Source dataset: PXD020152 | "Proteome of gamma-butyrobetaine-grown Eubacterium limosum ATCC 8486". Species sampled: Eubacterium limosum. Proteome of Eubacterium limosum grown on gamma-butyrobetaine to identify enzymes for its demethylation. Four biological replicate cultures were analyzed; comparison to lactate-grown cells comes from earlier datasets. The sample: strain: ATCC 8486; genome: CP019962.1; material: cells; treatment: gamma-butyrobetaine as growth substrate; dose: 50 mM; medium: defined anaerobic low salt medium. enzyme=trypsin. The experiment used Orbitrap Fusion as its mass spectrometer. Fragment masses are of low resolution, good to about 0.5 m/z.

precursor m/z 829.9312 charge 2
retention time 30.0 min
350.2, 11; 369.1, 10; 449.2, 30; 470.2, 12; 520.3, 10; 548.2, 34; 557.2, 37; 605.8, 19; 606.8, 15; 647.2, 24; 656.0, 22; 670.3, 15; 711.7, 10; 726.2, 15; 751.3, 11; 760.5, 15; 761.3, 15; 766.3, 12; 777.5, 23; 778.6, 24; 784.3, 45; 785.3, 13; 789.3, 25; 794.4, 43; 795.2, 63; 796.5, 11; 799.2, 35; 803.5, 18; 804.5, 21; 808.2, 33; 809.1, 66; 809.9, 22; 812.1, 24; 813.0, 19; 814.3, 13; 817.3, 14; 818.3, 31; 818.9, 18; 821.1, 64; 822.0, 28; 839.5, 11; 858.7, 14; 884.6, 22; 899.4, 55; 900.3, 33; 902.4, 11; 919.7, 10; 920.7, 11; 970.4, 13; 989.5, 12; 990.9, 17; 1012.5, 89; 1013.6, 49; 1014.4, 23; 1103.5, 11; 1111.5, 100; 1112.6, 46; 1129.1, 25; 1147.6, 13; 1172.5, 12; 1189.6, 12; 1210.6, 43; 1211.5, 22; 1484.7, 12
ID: GYEVVVLDNLSTGHR
Posterior probability: 99%
Competing matches: none in contention
Modifications: none
Formula: C72H115N21O24
Monoisotopic mass: 1657.8424 Da
Share of listed intensity explained: 51%
Measured neutral mass: 1657.848 Da
Ion assignments: 350.2 -> b3 | 369.1 -> y3 | 449.2 -> b4 | 470.2 -> y4 | 520.3 -> a5 | 548.2 -> b5 | 557.2 -> y5 | 605.8 -> y11++ | 647.2 -> b6 | 670.3 -> y6 | 760.5 -> b7 | 766.3 -> y7-H2O | 784.3 -> y7 | 785.3 -> y7 M+1 | 821.1 -> parent-H2O++ | 899.4 -> y8 | 900.3 -> y8 M+1 | 989.5 -> b9 | 1012.5 -> y9 | 1013.6 -> y9 M+1 | 1111.5 -> y10 | 1112.6 -> y10 M+1 | 1172.5 -> b11-NH3 | 1189.6 -> b11 | 1210.6 -> y11 | 1211.5 -> y11 M+1 | 1484.7 -> b14